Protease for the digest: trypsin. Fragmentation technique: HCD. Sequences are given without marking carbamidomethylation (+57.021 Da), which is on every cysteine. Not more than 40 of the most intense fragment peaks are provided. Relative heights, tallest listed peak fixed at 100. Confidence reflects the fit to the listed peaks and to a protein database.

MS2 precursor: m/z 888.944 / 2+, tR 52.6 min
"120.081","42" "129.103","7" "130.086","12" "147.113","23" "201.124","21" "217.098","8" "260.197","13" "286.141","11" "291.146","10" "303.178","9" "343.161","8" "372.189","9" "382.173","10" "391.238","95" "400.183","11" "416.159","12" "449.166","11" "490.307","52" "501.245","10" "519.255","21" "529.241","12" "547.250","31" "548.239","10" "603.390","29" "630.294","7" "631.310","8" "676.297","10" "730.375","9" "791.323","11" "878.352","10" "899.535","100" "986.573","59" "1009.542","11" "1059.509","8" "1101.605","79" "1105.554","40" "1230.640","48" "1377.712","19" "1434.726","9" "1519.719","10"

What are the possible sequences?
{"DLGGGFEDSPAQLVMLK": "99%"}

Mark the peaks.
immonium F (120.08), y1-H2O (129.10), y1-NH3 (130.09), y1 (147.11), a2 (201.12), y2 (260.20), b3 (286.14), b4 (343.16), a5 (372.19), b5-H2O (382.17), y3 (391.24), b5 (400.18), int GFED (449.17), y4 (490.31), a6 (519.26), b6-H2O (529.24), b6 (547.25), y5 (603.39), b7 (676.30), b8 (791.32), b9 (878.35), y8 (899.54), y9 (986.57), y10 (1101.61), y11 (1230.64), y12 (1377.71), y13 (1434.73)